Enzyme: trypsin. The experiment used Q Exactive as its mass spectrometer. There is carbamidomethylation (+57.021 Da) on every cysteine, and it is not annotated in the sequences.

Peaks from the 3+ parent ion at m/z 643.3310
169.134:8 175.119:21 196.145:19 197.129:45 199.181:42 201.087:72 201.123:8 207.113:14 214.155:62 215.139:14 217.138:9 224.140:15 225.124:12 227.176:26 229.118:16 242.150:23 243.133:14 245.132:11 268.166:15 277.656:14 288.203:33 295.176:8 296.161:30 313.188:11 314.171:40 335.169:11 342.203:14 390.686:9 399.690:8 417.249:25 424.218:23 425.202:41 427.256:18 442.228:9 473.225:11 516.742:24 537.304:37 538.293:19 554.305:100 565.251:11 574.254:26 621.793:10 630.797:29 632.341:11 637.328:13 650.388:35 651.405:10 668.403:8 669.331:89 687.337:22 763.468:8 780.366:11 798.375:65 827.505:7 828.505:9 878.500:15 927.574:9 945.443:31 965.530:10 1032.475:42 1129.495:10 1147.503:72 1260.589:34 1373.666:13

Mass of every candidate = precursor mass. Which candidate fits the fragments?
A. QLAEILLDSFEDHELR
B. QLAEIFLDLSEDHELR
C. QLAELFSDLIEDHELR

A = QLAEILLDSFEDHELR. b and y ions matched to peaks: 23 for A, 14 for B and 14 for C.

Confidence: very strong, 99%
Peak labels: 175.119 [y1 +R], 288.203 [y2 +L], 417.249 [y3 +E], 554.305 [y4 +H], 277.656 [y4²⁺], 669.331 [y5 +D], 335.169 [y5²⁺], 798.375 [y6 +E], 399.690 [y6²⁺], 945.443 [y7 +F], 473.225 [y7²⁺], 1032.475 [y8 +S], 516.742 [y8²⁺], 1147.503 [y9 +D], 574.254 [y9²⁺], 1260.589 [y10 +L], 630.797 [y10²⁺], 1373.666 [y11 +L], 687.337 [y11²⁺], 242.150 [b2 +QL], 313.188 [b3 +A], 442.228 [b4 +E], 668.403 [b6 +IL], 780.366 [y6-H2O], 390.686 [y6-H2O²⁺], 1129.495 [y9-H2O], 565.251 [y9-H2O²⁺], 621.793 [y10-H2O²⁺], 224.140 [b2-H2O], 225.124 [b2-NH3], 295.176 [b3-H2O], 296.161 [b3-NH3], 424.218 [b4-H2O], 425.202 [b4-NH3], 537.304 [b5-H2O], 538.293 [b5-NH3], 650.388 [b6-H2O], 763.468 [b7-H2O], 878.500 [b8-H2O], 965.530 [b9-H2O], 214.155 [a2], 637.328 [p-H2O³⁺], 199.181 [IL-CO internal], 201.087 [AE internal], 201.123 [LD-CO internal], 215.139 [EI-CO internal], 227.176 [IL internal], 229.118 [LD internal], 243.133 [EI internal], 314.171 [LAE internal], 342.203 [LLD internal], 427.256 [LAEI internal]